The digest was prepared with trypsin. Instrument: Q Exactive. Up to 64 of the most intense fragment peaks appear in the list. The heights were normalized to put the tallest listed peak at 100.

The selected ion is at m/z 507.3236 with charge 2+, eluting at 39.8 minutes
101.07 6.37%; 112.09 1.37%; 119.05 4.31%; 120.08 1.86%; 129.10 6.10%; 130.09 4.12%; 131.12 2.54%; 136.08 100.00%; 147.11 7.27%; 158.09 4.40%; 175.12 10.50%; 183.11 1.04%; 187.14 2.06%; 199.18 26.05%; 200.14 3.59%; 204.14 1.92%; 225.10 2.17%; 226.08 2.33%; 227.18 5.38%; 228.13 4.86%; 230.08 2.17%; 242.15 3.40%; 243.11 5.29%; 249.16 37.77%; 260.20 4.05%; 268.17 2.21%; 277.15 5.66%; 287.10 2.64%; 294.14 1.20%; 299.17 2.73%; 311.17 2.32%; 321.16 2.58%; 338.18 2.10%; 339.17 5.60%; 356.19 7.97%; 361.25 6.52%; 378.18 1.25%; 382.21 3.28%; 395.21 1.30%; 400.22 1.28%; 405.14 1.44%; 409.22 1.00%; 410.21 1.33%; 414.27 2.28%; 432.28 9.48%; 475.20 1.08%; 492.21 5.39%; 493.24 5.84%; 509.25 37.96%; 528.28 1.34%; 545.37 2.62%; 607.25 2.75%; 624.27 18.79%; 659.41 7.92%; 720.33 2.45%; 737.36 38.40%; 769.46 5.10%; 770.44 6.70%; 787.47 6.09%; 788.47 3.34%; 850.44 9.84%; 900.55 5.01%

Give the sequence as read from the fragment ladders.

The precursor's neutral mass is 1012.633 Da, given m/z 507.3236 and charge 2+.

y series | from C-terminus | start H2O + H+ (19.018):
y1 147.11: +128.09 = K
y2 260.20: +113.09 = L/I
y3 361.25: +101.05 = T
y4 432.28: +71.03 = A
y5 545.37: +113.09 = L/I
y6 659.41: +114.04 = N
y7 787.47: +128.06 = Q
y8 900.55: +113.08 = L/I
Gap from the last y ion to MH+: 113.09 = L/I

The matching sequence is ILQNIATIK, which has a calculated mass of 1012.628 Da. The mass differences alone cannot distinguish L from I.

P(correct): 99%
Annotation: 199.18: a2; 432.28: y4; 356.19: internal LQN; 659.41: y6; 147.11: y1; 770.44: y7-NH3; 361.25: y3; 101.07: Q immonium; 129.10: y1-H2O; 787.47: y7; 227.18: b2; 769.46: y7-H2O; 900.55: y8; 130.09: y1-NH3; 260.20: y2; 299.17: internal NIA; 545.37: y5; 414.27: y4-H2O; 400.22: internal NIAT
Probable second peptide in the scan: YLLDNGYR, 2+, precursor 507.26. Ions: 175.12: y1; 277.15: b2; 338.18: y2; 395.21: y3; 509.25: y4; 624.27: y5; 737.36: y6; 850.44: y7